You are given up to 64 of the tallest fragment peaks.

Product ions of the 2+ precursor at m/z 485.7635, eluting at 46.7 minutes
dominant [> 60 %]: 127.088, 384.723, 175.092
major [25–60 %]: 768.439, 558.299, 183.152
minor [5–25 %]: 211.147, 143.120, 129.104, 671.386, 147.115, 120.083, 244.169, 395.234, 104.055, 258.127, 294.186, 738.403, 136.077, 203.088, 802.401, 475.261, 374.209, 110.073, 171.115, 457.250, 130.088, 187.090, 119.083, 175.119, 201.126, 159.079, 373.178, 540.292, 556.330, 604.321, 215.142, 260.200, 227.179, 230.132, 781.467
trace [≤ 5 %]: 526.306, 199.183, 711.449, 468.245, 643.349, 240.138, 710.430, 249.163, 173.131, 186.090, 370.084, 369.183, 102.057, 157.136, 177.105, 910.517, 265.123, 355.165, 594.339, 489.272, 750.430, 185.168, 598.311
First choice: AMPIYTFK (firm)
Modified residues: none; Molecular formula: C47H71N9O11S; Bond coverage: 6 of 7; Organism: Brochothrix thermosphacta; Neutral mass: 969.512 Da
Interpreted peaks: 147.115: y1; 294.186: y2; 395.234: y3; 558.299: y4; 671.386: y5; 768.439: y6; 384.723: y6^2; 203.088: b2; 129.104: y1-18; 130.088: y1-17; 540.292: y4-18; 750.430: y6-18; 175.092: a2; 183.152: internal PI-28; 211.147: internal PI; 265.123: internal YT; 475.261: internal PIYT; 104.055: Imm-M; 120.083: Imm-F; 136.077: Imm-Y

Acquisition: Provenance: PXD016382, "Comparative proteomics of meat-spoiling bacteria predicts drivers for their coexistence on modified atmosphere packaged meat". Recorded for this sample: material: bacterial cells; medium: meat simulation medium; time: exponential growth phase. Digest: trypsin. Spectra were acquired by HCD fragmentation; the instrument was Q Exactive HF-X.